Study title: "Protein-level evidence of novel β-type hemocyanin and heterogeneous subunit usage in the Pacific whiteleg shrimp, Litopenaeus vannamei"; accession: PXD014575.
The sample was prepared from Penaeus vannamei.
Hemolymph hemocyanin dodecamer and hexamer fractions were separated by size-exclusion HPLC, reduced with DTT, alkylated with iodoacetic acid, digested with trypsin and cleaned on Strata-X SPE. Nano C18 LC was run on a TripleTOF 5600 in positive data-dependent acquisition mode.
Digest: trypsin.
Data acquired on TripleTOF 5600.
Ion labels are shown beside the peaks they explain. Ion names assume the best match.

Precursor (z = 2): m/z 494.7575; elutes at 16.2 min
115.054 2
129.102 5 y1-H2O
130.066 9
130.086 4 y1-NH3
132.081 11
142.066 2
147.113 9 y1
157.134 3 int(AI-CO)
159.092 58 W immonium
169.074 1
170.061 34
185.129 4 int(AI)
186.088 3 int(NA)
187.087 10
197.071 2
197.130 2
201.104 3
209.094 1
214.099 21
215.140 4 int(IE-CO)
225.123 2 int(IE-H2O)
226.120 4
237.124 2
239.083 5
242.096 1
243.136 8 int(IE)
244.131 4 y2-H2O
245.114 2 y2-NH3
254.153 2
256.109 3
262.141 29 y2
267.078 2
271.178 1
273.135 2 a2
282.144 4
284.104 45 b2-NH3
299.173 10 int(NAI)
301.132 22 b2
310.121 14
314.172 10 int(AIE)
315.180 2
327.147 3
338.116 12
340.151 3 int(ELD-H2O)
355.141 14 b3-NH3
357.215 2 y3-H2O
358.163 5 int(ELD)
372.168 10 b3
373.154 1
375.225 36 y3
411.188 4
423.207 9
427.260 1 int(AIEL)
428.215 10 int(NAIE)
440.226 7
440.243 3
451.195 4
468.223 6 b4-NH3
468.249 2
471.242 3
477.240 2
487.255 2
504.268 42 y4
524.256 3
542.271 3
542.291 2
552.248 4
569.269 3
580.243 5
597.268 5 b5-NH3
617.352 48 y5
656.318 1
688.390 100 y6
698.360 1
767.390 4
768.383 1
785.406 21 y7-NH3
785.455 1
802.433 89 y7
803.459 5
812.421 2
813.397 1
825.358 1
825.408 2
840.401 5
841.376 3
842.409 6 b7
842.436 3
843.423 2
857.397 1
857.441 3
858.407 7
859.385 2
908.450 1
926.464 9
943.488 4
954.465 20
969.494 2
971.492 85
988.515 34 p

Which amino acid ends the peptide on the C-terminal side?
That is lysine (K).

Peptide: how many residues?
8 amino acid residues.

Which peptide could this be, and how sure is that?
{"WNAIELDK": "99%"}

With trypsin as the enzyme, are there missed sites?
No missed sites.

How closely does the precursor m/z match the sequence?
We calculate m/z 494.7585, so the error is -2.1 ppm.

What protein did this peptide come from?
Hemocyanin subunit L2 (C7M84_018733, A0A423SGU8), residues 1182 to 1189 (not unique: other genes encoding it, 20).